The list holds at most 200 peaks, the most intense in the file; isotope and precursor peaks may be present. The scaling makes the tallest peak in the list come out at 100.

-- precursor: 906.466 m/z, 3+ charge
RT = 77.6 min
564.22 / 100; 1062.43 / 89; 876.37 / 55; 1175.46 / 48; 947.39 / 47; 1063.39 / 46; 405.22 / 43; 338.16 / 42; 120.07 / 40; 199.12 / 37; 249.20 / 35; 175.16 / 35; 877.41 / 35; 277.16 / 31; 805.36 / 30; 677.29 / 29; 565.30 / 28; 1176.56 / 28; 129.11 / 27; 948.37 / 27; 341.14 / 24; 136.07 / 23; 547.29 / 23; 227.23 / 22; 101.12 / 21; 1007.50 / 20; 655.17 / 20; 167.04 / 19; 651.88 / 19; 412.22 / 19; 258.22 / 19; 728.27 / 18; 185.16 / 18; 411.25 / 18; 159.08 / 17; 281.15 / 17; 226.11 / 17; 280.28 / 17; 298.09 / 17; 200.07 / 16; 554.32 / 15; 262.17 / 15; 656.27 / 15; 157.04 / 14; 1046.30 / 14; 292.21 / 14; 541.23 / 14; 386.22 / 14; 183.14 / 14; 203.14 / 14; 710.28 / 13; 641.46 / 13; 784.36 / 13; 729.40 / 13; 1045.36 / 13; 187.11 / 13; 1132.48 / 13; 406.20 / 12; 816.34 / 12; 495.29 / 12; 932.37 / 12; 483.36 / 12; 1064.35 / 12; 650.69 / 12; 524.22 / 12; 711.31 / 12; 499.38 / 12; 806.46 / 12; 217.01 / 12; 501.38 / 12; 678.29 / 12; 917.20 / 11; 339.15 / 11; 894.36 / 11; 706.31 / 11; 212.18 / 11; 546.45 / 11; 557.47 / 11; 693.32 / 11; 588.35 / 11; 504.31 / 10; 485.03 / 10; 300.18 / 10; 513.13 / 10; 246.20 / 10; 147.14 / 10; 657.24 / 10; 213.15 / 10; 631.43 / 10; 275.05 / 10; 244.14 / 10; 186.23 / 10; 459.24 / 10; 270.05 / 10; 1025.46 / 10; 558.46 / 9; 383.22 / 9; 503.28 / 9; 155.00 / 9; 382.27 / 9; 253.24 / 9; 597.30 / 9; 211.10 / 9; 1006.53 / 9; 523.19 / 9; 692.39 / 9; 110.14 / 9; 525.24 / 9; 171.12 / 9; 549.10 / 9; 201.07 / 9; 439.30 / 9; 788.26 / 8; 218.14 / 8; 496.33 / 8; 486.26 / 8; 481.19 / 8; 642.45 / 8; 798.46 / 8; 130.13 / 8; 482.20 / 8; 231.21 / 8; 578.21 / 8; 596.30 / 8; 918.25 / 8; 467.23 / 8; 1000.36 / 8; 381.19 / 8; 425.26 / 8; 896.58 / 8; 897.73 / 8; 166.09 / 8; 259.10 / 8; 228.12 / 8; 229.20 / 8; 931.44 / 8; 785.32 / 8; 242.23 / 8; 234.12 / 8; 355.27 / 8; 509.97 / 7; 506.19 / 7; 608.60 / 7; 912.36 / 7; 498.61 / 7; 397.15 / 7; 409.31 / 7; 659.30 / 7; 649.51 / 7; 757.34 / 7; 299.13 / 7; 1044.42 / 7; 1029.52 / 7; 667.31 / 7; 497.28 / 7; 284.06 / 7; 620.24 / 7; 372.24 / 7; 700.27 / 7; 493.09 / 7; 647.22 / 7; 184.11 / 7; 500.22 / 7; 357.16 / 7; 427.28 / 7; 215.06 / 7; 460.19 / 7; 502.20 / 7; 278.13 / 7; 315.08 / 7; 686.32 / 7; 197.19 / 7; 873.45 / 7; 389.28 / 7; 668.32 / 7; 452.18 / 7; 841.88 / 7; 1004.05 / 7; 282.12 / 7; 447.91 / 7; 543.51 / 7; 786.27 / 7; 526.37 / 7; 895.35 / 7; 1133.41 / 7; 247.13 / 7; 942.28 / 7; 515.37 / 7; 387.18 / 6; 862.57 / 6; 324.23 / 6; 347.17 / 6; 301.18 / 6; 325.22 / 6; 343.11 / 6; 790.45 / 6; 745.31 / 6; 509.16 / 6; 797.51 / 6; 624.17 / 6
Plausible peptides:
#1 LYQPQDATTNPSLILN[+0.9840]AAQIPEYR - 0.85
#2 LYQPQDATTNPSLILNAAQ[+0.9840]IPEYR - 0.10
The fragments leave the site open.
Modifications: deamidation on N16; Molecular formula: C121H189N31O40
Peak labels, taking the likeliest candidate: 136.07 [immonium Y] | 157.04 [y1-H2O] | 175.16 [y1] | 249.20 [a2] | 277.16 [b2] | 338.16 [y2] | 405.22 [b3] | 406.20 [b3 13C] | 467.23 [y3] | 564.22 [y4] | 565.30 [y4 13C] | 677.29 [y5] | 678.29 [y5 13C] | 728.27 [b6-NH3] | 745.31 [b6] | 805.36 [y6] | 806.46 [y6 13C] | 816.34 [b7] | 876.37 [y7] | 877.41 [y7 13C] | 947.39 [y8] | 948.37 [y8 13C] | 1062.43 [y9] | 1063.39 [y9 13C] | 1132.48 [b10] | 1133.41 [b10 13C] | 1175.46 [y10] | 1176.56 [y10 13C]

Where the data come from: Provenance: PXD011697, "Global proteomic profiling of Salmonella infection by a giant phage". The material is from Salmonella phage SPN3US. Recorded for this sample: material: cells; medium: M9CA medium with glucose. For digestion, trypsin was used. Data acquired on Orbitrap Fusion Lumos. Fragment tolerance: 0.5 m/z.